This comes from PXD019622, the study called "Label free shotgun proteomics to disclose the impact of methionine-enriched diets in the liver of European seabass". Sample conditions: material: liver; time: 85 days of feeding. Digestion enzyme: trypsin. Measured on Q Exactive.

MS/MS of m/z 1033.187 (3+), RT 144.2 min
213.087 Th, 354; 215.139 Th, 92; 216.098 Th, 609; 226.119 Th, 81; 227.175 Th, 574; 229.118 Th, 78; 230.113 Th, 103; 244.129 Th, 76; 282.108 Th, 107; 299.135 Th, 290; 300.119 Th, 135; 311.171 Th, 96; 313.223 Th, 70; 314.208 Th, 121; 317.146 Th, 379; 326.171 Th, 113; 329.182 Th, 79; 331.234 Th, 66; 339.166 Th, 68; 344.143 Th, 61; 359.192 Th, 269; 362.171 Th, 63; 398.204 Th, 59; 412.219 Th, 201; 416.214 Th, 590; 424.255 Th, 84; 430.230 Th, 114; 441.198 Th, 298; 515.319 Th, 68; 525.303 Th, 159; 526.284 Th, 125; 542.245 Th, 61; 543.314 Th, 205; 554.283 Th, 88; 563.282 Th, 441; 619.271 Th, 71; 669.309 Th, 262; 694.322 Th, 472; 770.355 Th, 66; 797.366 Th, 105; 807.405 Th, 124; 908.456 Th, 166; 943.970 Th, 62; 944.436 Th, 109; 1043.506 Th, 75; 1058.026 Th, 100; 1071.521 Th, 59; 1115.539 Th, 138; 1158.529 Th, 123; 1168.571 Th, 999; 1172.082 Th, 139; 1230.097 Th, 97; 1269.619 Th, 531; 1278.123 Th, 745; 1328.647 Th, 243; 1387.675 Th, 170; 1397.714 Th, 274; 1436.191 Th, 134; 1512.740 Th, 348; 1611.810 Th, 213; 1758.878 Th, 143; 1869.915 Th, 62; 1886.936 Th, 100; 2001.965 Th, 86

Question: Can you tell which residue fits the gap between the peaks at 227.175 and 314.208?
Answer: The gap equals 87.033 and corresponds to serine (S), which has a residue mass of 87.032.

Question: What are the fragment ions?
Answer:
359.19	y3 +PDK
416.21	y4 +G
563.28	y5 +F
694.32	y6 +M
807.41	y7 +I
908.46	y8 +T
1071.52	y9 +Y
1168.57	y10 +P
1269.62	y11 +T
1397.71	y12 +K
1512.74	y13 +D
1611.81	y14 +V
1758.88	y15 +F
1886.94	y16 +Q
943.97	y16^2
2001.97	y17 +D
1058.03	y18^2 +L
1115.54	y19^2 +D
1172.08	y20^2 +I
1278.12	y22^2 +PD
1328.65	y23^2 +T
1436.19	y25^2 +SQ
227.18	b2 +LL
314.21	b3 +S
543.31	b5 +QT
244.13	y2-18
398.20	y4-18
1869.92	y16-17
424.26	b4-18
525.30	b5-18
526.28	b5-17
515.32	a5
213.09	int(PD)
215.14	int(TI)
216.10	int(SQ)
229.12	int(DI)
230.11	int(QT)
299.14	int(SQT-18)
311.17	int(LSQ-18)
317.15	int(SQT)
326.17	int(PDI)
329.18	int(LSQ)
344.14	int(DID)
362.17	int(FVD)
430.23	int(LSQT)
441.20	int(PDID)
554.28	int(PDIDL)
669.31	int(PDIDLD)

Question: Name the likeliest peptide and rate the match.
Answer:
1. LLSQTPDIDLDQFVDKTPYTIMFGPDK (prob. 0.99)

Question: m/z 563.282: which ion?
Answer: mz=563.282; ion=y5; description=the last 5 residues (FGPDK), charge 1+

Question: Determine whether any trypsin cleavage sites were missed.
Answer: Yes; the enzyme missed 1, after K16.